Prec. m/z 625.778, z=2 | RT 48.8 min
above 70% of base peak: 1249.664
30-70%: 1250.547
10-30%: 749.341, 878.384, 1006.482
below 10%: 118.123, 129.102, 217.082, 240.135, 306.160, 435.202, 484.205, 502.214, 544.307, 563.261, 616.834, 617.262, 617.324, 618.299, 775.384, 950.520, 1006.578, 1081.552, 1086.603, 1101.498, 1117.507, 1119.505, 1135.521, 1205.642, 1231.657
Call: DEKEWQERM - 0.99
Intensity explained: 42%
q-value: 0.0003
Protein: DNA excision repair protein ERCC-5 (ERCC5, P28715)
Taxon: Homo sapiens
Measured neutral mass: 1249.541 Da
Order taken from the database: none
Assigned peaks: 1250.55 parent, 878.38 y6, 749.34 y5, 1006.48 y7, 1135.52 y8, 1117.51 y8-H2O, 563.26 y4, 502.21 b4, 1101.50 b8, 617.26 parent-NH3^2, 217.08 a2, 306.16 y2, 435.20 y3, 484.21 b4-H2O

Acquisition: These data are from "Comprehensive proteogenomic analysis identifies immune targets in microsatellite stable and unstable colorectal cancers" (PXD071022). Taxonomy: Homo sapiens. Experimental condition: material: primary tumor tissue (large intestine); clinical group: colorectal adenocarcinoma; extract: HLA class I peptides (W6/32 immunoprecipitation). Protease digestion: not performed. Instrument = Orbitrap Ascend.